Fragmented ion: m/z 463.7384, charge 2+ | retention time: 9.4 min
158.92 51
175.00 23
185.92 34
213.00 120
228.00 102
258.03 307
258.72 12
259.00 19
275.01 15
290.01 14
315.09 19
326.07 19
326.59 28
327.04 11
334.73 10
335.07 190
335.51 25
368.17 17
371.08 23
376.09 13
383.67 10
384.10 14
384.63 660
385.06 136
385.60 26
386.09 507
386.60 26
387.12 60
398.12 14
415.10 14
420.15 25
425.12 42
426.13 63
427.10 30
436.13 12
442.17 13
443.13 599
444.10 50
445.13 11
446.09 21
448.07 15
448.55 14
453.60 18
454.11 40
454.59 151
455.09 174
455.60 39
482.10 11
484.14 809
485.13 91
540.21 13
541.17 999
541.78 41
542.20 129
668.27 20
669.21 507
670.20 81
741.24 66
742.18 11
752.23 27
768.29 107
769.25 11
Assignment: LALWGEHT [likely]
Assignments: 386.09 -> y3 | 443.13 -> y4 | 484.14 -> b4 | 541.17 -> b5 | 425.12 -> y4-H2O | 213.00 -> y4-H2O^2+ | 454.59 -> p-H2O^2+ | 158.92 -> imm. W | 444.10 -> y4 13C | 485.13 -> b4 13C

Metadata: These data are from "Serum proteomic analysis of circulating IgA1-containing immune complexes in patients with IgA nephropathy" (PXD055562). Source species: Homo sapiens. The digesting enzyme was trypsin. These are CID spectra acquired on LTQ Orbitrap Velos. Fragments were measured at unit resolution, so match them within 0.5 m/z.